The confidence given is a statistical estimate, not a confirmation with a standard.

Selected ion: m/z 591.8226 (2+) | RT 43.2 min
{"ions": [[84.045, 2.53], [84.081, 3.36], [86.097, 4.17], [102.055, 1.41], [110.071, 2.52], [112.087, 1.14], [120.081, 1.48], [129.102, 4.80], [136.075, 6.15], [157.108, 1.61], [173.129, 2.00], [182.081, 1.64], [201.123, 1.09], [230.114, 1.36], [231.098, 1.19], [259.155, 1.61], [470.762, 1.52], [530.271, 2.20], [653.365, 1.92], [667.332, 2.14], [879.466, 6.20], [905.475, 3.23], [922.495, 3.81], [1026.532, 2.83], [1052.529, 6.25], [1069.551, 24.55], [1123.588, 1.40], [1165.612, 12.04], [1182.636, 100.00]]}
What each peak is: imm. E-H2O 84.045, imm. L/I 86.097, imm. E 102.055, imm. H 110.071, imm. R-NH3 112.087, imm. F 120.081, b4 530.271, y5 653.365, b5 667.332, y7 879.466, b7-NH3 905.475, b7 922.495, y8 1026.532, precursor 1182.636
Best candidate: RFPEHVREI
Conf.: very likely
Modifications: none
Molecular formula: C53H83N17O14
Monoisotopic mass: 1181.6305 Da
Error: +0.1 ppm
Share of listed intensity explained: 66%
Cleavages seen: 5 of 8
Source protein: Serine/threonine-protein kinase ATR (ATR, Q13535)
Protein positions: 1445-1453
Species: Homo sapiens
Observed mass: 1181.631 Da
Residues the ladder does not order: P3-E4, V6-R7, E8-I9

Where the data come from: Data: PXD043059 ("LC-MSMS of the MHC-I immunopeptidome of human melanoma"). Organism(s): Homo sapiens. Prep note: protease digestion skipped. Acquisition instrument: orbitrap.